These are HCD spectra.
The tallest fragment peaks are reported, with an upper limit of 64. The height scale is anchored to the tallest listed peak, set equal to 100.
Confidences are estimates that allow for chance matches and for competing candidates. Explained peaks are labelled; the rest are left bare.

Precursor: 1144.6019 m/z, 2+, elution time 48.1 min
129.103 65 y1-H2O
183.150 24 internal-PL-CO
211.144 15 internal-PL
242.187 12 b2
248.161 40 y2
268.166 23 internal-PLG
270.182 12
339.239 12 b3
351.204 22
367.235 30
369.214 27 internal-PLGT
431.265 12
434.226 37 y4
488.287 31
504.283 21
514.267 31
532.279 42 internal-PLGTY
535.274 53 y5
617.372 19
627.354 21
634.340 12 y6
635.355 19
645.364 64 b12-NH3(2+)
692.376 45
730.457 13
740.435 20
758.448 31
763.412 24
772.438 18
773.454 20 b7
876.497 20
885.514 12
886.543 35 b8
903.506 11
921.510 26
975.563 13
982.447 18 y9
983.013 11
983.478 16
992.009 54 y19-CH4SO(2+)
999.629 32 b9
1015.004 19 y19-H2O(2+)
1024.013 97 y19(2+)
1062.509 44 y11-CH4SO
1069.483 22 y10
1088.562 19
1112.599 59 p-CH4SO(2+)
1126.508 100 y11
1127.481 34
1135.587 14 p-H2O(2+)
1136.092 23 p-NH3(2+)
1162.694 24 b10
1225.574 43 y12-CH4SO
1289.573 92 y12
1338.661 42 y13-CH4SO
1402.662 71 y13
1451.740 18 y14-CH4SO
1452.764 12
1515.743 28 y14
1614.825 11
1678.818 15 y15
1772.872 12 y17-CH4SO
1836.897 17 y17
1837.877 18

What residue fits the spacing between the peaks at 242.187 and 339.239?
The match is proline (P): gap 97.052, residue mass 97.053.

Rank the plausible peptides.
LKPLGTYILYGSSNM(ox)VTGETK (0.99)

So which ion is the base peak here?
The ion y11 gives the peak at m/z 1126.508; it corresponds to the last 11 residues (GSSNMVTGETK), charge 1+.

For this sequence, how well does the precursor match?
That is an error of +5.4 ppm, since the calculated m/z is 1144.5958.

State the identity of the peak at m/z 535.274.
The peak at m/z 535.274 is y5: the last 5 residues (TGETK), charge 1+.